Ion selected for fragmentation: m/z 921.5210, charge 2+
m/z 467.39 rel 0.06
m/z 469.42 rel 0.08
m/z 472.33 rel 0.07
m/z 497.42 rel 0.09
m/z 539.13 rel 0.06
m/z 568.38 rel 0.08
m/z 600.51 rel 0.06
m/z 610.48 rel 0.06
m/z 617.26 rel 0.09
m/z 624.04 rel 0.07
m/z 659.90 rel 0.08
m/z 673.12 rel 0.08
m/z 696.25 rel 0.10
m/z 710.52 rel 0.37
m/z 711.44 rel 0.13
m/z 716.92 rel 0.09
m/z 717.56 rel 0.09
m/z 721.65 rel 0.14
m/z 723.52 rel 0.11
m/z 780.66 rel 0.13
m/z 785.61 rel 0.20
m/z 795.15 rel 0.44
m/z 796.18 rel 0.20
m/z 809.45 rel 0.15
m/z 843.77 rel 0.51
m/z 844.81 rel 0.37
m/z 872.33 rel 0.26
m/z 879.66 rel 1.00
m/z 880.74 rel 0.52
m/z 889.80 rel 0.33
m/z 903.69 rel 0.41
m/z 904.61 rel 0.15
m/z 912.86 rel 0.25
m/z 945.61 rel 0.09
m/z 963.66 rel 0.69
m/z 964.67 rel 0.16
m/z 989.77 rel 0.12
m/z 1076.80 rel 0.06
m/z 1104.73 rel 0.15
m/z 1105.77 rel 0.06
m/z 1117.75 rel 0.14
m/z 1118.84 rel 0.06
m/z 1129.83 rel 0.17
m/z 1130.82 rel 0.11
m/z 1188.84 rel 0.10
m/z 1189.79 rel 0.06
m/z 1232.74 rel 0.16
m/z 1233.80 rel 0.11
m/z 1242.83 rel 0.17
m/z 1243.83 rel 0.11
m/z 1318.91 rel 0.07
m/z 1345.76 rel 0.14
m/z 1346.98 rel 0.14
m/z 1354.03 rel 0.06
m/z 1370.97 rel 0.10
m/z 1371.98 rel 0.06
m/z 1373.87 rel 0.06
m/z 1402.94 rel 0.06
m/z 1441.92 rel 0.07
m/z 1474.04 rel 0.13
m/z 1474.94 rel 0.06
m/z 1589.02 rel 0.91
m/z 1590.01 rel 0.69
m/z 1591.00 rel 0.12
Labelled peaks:
* 497.42 = y(5)
* 610.48 = y(6) +L
* 809.45 = y(8) +AQ
* 963.66 = y(10) +PG
* 1129.83 = y(11) +R[+10.0083]
* 1242.83 = y(12) +L
* 1370.97 = y(13) +Q
* 1441.92 = y(14) +A
* 721.65 = y(14)^2
* 1589.02 = y(15) +F
* 843.77 = y(16)^2 +P
* 872.33 = y(17)^2 +G
* 472.33 = b(5)
* 600.51 = b(6) +Q
* 879.66 = b(8) +LR[+10.0083]
* 1104.73 = b(11) +PGA
* 1232.74 = b(12) +Q
* 1345.76 = b(13) +L
* 1402.94 = b(14) +G
* 1474.04 = b(15) +A
* 945.61 = y(10)-18
* 1076.80 = a(11)
* 795.15 = y(15)^2 or b(16)^2
* 912.86 = parent-18^2
* 880.74 = b(8) M+1
* 964.67 = y(10) M+1
* 1105.77 = b(11) M+1
* 1130.82 = y(11) M+1
* 1233.80 = b(12) M+1
* 1243.83 = y(12) M+1
* 1371.98 = y(13) M+1
* 1474.94 = b(15) M+1
* 1590.01 = y(15) M+1
Assignment: VGPFAQLR[+10.0083]PGAQLGADVK[+8.0142]
Estimated confidence: almost certain
Could also be: none in contention
Mods: a heavy SILAC label on R8 and a heavy SILAC label on K18
Chemical formula: C70[13C]12H134N18[15N]6O23
Calculated mass: 1841.0278 Da
Intensity explained: 65%
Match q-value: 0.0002
Source protein: Bifunctional protein GlmU (glmU, Q99WA4)
Protein positions: 325-342
Organism: Staphylococcus aureus

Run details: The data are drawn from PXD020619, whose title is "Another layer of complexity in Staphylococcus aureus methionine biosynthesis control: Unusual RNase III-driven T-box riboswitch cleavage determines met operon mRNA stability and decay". In terms of species, the sample is from Staphylococcus aureus subsp. aureus str. Newman. Sample conditions: strain: Newman; material: cells; medium: chemically defined medium without methionine; treatment: methionine addition after methionine deprivation; dose: 10 mM methionine. The digestion used trypsin. Low-resolution MS/MS; allow 0.5 m/z on fragment masses.